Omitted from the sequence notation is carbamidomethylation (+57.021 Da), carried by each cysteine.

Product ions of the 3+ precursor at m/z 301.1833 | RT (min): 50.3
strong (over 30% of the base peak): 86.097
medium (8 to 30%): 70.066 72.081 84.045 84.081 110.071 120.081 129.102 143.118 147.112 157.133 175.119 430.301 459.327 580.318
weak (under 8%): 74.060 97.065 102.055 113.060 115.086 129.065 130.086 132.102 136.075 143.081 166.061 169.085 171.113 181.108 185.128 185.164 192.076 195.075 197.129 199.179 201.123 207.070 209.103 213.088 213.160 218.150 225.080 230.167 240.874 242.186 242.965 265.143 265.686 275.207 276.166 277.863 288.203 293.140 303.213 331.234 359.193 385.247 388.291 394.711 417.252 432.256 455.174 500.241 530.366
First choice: ELAEKLAK
Conf.: likely, 80%
Could also be: VIETQLAK [unlikely, 10%]
Assigned peaks, assuming the first:
y1++ 74.060
imm E-H2O 84.045
imm K-NH3 84.081
imm L/I 86.097
a1 102.055
y1-H2O 129.102
y1-NH3 130.086
y1 147.112
y2-NH3 201.123
y2 218.150
y4++ 230.167
y3 331.234
y4 459.327

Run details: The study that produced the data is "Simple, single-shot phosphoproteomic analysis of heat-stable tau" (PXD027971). The study's record names Macaca mulatta and Rattus norvegicus. The sample: material: dorsolateral prefrontal cortex; time: 28.6 years of age; age group: aged; extract: heat-stable fraction, total lysate (unenriched). Digest: trypsin. Recorded on Q Exactive.